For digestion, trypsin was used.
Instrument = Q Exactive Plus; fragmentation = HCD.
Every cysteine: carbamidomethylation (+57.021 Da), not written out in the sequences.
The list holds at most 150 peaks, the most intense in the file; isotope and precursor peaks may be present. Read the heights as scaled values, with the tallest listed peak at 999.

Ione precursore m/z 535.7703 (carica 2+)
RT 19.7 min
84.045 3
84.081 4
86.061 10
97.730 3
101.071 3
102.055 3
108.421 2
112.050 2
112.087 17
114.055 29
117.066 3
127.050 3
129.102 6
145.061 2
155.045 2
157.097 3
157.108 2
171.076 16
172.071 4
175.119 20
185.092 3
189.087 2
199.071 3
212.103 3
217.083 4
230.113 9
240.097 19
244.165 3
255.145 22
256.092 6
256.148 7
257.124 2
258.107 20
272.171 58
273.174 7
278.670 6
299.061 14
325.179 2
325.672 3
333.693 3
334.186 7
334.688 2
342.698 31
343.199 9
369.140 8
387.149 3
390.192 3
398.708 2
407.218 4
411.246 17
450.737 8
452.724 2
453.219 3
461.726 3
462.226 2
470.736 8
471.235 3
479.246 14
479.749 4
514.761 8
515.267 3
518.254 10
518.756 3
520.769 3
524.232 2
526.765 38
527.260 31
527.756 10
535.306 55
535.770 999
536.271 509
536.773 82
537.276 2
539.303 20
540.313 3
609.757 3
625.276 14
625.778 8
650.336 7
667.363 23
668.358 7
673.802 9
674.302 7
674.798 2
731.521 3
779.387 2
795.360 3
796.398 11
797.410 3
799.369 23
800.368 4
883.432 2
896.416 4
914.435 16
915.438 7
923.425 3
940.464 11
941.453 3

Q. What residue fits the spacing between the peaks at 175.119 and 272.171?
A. The peaks are 97.052 apart, matching proline (P) with residue mass 97.053.

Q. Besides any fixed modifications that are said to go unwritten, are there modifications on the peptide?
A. Yes, report acetylation on the N-terminus.

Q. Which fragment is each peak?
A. 175.119 -> y_1; 272.171 -> y_2; 278.670 -> y_4++; 342.698 -> y_5++; 407.218 -> y_6++; 450.737 -> y_7++; 479.246 -> y_8++; 114.055 -> b_1; 171.076 -> b_2; 258.107 -> b_3; 387.149 -> b_4; 799.369 -> b_7; 896.416 -> b_8; 157.108 -> y_1-H2O; 255.145 -> y_2-NH3; 411.246 -> y_3-NH3; 539.303 -> y_4-NH3; 667.363 -> y_5-NH3; 334.186 -> y_5-NH3++; 796.398 -> y_6-NH3; 398.708 -> y_6-NH3++; 883.432 -> y_7-NH3; 940.464 -> y_8-NH3; 470.736 -> y_8-NH3++; 240.097 -> b_3-H2O; 369.140 -> b_4-H2O; 86.061 -> a_1; 230.113 -> a_3; 526.765 -> precursor-H2O++; 527.260 -> precursor-NH3++; 535.770 -> precursor++; 117.066 -> internal GS-CO; 127.050 -> internal GS-H2O; 145.061 -> internal GS; 189.087 -> internal SE-CO; 199.071 -> internal SE-H2O; 217.083 -> internal SE; 257.124 -> internal QQ; 84.045 -> immonium E-H2O; 101.071 -> immonium Q; 102.055 -> immonium E; 112.087 -> immonium R-NH3; 256.148 -> y_2-NH3 13C; 273.174 -> y_2 13C; 334.688 -> y_5-NH3++ 13C; 343.199 -> y_5++ 13C; 471.235 -> y_8-NH3++ 13C; 479.749 -> y_8++ 13C; 536.271 -> precursor++ 13C; 536.773 -> precursor++ 13C2; 537.276 -> precursor++ 13C3; 800.368 -> b_7 13C

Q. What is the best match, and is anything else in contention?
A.
1. [Acetyl]-AGSEQQRPR (high)

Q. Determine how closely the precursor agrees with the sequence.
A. Calculated m/z: 535.7705; error: -0.4 ppm.

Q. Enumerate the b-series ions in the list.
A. b1, b2, b3, b4, b7 and b8.

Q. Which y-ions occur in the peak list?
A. y1, y2, y4, y5, y6, y7 and y8.

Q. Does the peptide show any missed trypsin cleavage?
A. Zero.